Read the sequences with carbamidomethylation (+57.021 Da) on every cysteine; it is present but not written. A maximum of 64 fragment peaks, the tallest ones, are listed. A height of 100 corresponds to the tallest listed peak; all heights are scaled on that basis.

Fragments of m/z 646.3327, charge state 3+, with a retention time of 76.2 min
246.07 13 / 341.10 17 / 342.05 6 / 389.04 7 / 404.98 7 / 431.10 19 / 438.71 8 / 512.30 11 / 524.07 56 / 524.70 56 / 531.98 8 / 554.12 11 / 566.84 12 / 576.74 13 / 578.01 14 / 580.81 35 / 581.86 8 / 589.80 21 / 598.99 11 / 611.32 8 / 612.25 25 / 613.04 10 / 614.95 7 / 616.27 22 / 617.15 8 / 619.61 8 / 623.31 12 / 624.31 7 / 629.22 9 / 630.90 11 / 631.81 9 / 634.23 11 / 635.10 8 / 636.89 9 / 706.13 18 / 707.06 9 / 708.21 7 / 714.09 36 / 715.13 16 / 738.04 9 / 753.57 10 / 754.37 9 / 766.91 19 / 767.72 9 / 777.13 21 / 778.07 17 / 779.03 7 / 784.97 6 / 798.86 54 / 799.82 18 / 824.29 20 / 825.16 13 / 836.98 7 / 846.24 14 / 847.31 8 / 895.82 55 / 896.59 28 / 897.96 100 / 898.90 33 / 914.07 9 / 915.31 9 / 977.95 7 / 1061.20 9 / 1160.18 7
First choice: AAFDPLVAEFVAQM[Oxidation]GQVK 0.99
Molecular formula: C88H137N21O26S; Precursor error: -0.1 ppm; Matched intensity: 49%; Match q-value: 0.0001; Neutral mass: 1935.976 Da; Stretches of unproven order: P5-L6, G15-Q16
Identified fragments:
246.07,y2
431.10,y4
578.01,y5
706.13,y6
777.13,y7
389.04,y7²⁺
438.71,y8²⁺
512.30,y9²⁺
576.74,y10²⁺
612.25,y11²⁺
766.91,y14²⁺
824.29,y15²⁺
897.96,y16²⁺
404.98,b4
614.95,b6
714.09,b7
784.97,b8
914.07,b9
1061.20,b10
1160.18,b11
580.81,b11²⁺
616.27,b12²⁺
753.57,b14²⁺
846.24,b16²⁺
895.82,b17²⁺
707.06,y6 13C
715.13,b7 13C

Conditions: Proteolytic enzyme: trypsin. Fragmentation used: CID. Fragment m/z values are accurate only to about 0.5.